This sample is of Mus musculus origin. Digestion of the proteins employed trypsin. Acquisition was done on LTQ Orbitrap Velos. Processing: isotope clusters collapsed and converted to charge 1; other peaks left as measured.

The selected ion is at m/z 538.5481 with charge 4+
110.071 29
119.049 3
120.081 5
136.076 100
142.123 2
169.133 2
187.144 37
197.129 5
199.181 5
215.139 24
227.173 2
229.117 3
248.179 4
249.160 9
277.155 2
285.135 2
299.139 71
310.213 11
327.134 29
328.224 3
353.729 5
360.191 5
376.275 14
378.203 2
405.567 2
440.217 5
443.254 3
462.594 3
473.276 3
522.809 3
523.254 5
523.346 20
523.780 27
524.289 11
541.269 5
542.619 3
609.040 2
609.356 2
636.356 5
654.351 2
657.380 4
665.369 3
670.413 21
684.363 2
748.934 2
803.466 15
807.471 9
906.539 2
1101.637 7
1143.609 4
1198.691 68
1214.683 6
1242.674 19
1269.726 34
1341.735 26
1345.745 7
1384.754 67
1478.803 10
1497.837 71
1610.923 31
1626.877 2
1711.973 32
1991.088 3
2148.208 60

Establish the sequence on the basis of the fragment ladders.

The precursor ion (m/z 538.5481, charge 4+) has a neutral mass of 2150.163 Da.

Starting from water plus a proton (19.018), the y series reads from the C-terminus:
y1 376.275: +357.257 = K(+229.16)
y(n) 1101.637: +725.362 = a gap, not read here
y(n) 1198.691: +97.054 = P
y(n) 1269.726: +71.035 = A
y(n) 1384.754: +115.028 = D
y(n) 1497.837: +113.083 = L/I
y(n) 1610.923: +113.086 = L/I
y(n) 1711.973: +101.050 = T
The whole peptide (MH+) lies 439.20 above the last y ion, matching a gap, not read here

b ions in order from the N-terminus, measured from a proton (1.007):
b2 327.134: +326.127 = a mass that would fit Y + Y
b3 440.217: +113.083 = L/I
b4 541.269: +101.052 = T
b5 654.351: +113.082 = L/I

So far the sequence reads <gap 326.127>LTLLDAP<gap 725.362>K(tmt), with masses in place of the unread parts. Leu and Ile weigh the same, so both are written L.

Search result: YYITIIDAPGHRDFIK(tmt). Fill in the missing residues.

326.127: YY, 326.127 by calculation
725.362: GHRDFI, 725.361 by calculation
Whole peptide: calculated 2150.173 Da, measured 2150.163.

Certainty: 0.98
Marked peaks:
| m/z | ion |
|---|---|
| 136.076 | Y immonium |
| 1497.837 | y11 |
| 299.139 | a2 |
| 1198.691 | y8 |
| 1384.754 | y10 |
| 187.144 | IT-CO internal |
| 1269.726 | y9 |
| 1711.973 | y13 |
| 1610.923 | y12 |
| 110.071 | H immonium |
| 327.134 | b2 |
| 215.139 | IT internal |
| 376.275 | y1 |
| 310.213 | ITI-H2O internal |
| 249.160 | YI-CO internal |
| 1101.637 | y7 |
| 440.217 | b3 |
| 120.081 | F immonium |
| 523.254 | b4-H2O |
| 541.269 | b4 |
| 360.191 | YIT-H2O internal |
| 197.129 | IT-H2O internal |
| 199.181 | II-CO internal |
| 229.117 | ID internal |
| 522.809 | y6++ |
| 328.224 | ITI internal |
| 277.155 | YI internal |
| 378.203 | YIT internal |
| 227.173 | II internal |
| 654.351 | b5 |
| 684.363 | y10-NH3++ |